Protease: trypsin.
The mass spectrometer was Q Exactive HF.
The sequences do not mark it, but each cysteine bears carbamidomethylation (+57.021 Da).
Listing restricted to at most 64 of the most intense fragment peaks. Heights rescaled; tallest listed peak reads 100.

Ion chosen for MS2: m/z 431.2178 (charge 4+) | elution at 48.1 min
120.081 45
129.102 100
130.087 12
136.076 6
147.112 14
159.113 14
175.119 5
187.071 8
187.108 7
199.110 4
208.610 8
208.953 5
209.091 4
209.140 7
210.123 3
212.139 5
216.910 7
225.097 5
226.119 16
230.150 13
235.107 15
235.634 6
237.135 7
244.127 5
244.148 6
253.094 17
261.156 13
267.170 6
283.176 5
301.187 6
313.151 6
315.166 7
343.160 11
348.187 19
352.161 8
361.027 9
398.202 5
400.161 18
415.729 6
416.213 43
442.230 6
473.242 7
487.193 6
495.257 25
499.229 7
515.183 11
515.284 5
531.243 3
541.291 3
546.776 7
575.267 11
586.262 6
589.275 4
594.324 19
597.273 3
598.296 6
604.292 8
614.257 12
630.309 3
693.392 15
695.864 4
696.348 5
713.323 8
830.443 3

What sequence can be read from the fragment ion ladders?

Precursor: m/z 431.2178; charge: 4+; neutral mass: 1720.842 Da.

y series (read from the C-terminus; start 19.018, water plus a proton):
y1 147.112: +128.094 = K
y2 261.156: +114.044 = N
y3 348.187: +87.031 = S
y4 495.257: +147.070 = F
y5 594.324: +99.067 = V
y6 693.392: +99.068 = V
Gap between the last y ion and the whole peptide (MH+): 1028.46 = a gap (residues unknown)

b ladder, read from the N-terminal end, beginning with a proton (1.007):
b2 230.150: +229.143 = a gap that could be K + T
b3 301.187: +71.037 = A
b4 416.213: +115.026 = D
b5 515.284: +99.071 = V
b6 630.309: +115.025 = D

Given the precursor mass, the b ion at 630.309 and the y ion at 693.392 break bonds that are 399.16 apart: a gap (residues unknown)

Combined: <gap 229.143>ADVD<gap 399.16>VVFSNK. These steps give only the mass of each gap.

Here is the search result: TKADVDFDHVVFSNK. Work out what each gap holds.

- TK: calculated 229.143, observed 229.143
- FDH: calculated 399.154, observed 399.16
The peptide's calculated mass is 1720.842 Da.

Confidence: 99%
Peak identities:
- 120.081: imm F
- 129.102: y1-H2O
- 130.087: y1-NH3
- 147.112: y1
- 187.071: internal AD
- 208.610: b4(2+)
- 209.140: internal HV-CO
- 212.139: b2-H2O
- 225.097: internal DH-CO
- 230.150: b2
- 235.107: internal FS
- 237.135: internal HV
- 244.127: y2-NH3
- 253.094: internal DH
- 261.156: y2
- 283.176: b3-H2O
- 301.187: b3
- 315.166: internal KAD
- 348.187: y3
- 352.161: internal DHV
- 398.202: b4-H2O
- 400.161: internal FDH
- 415.729: y7(2+)
- 416.213: b4
- 473.242: y8(2+)
- 495.257: y4
- 499.229: internal FDHV
- 515.284: b5
- 546.776: y9(2+)
- 594.324: y5
- 604.292: y10(2+)
- 630.309: b6
- 693.392: y6